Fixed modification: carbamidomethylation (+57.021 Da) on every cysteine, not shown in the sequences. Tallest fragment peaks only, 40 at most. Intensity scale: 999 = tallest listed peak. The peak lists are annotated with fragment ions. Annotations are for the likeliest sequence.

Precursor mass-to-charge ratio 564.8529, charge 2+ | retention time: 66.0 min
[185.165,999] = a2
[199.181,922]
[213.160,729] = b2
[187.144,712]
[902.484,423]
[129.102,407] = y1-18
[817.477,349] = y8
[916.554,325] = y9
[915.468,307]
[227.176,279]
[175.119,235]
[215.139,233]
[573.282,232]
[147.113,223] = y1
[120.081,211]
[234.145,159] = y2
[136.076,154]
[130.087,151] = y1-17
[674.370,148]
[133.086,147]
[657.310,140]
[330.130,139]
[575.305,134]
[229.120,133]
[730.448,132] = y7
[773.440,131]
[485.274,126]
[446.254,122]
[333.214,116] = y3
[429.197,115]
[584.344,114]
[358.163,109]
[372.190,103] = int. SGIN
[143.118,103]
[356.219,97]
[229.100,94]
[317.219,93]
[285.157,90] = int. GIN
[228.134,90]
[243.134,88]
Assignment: VLVSGINIVSK
Confidence in the match: high, 99%
Close rivals: -
Modifications: none | Monoisotopic mass: 1127.6914 Da | Cleavages seen: 6 of 10 | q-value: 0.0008 | Order taken from the database: V1-L2, G5-I8

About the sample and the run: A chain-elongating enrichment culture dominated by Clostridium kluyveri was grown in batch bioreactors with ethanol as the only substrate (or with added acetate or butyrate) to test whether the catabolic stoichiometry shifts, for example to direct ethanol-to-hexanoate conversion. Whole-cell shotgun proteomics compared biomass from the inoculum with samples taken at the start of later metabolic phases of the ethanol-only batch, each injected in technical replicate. Recorded for this sample: organism: Clostridium kluyveri-dominated enrichment culture; material: cell pellet; medium: mineral medium. Protease for the digest: trypsin. Fragmentation: HCD; instrument: Q Exactive.